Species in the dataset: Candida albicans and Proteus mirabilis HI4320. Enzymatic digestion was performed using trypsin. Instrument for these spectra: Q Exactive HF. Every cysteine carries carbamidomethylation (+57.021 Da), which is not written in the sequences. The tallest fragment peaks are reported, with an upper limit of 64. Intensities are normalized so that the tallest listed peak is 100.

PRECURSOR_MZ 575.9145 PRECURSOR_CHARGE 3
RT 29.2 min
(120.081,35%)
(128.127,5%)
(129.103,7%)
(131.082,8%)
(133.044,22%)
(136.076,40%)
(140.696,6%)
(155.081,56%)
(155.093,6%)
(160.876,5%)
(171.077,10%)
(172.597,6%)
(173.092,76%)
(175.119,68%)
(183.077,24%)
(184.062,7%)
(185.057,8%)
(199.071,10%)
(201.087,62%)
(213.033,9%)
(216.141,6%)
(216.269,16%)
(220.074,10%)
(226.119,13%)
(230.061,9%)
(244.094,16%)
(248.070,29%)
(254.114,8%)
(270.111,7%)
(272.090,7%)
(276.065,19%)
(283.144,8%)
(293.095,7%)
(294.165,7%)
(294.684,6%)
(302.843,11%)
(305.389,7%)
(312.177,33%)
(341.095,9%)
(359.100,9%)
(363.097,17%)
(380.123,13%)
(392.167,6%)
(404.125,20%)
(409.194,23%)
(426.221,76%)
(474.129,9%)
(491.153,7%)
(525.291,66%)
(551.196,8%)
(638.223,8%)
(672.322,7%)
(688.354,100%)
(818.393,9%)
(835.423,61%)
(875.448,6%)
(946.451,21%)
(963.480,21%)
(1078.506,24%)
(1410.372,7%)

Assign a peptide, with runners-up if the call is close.
EAAESCDQFYVNHR [very high, 99%]

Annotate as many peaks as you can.
y_1 +R: 175.119
y_2 +H: 312.177
y_3 +N: 426.221
y_4 +V: 525.291
y_5 +Y: 688.354
y_6 +F: 835.423
y_7 +Q: 963.480
y_8 +D: 1078.506
b_2 +EA: 201.087
y_3-NH3: 409.194
y_6-NH3: 818.393
y_7-NH3: 946.451
b_2-H2O: 183.077
b_3-H2O: 254.114
a_2: 173.092
internal-SC-CO: 220.074
internal-SC-H2O: 230.061
internal-DQ: 244.094
internal-SC: 248.070
internal-CD: 276.065
internal-SCD: 363.097
internal-CDQ: 404.125
internal-SCDQ: 491.153
internal-CDQF: 551.196
imm. F: 120.081
imm. C(cam): 133.044
imm. Y: 136.076

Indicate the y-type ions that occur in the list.
y1, y2, y3, y4, y5, y6, y7 and y8.

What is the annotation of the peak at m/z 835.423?
m/z 835.423, ion y_6, the last 6 residues (FYVNHR), charge 1+.

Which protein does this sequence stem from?
Small ribosomal subunit protein uS2 (rpsB, B4F2D3, Proteus mirabilis), residues 82 to 95.

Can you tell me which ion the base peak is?
m/z 688.354 is identified as y_5, representing the last 5 residues (YVNHR), charge 1+.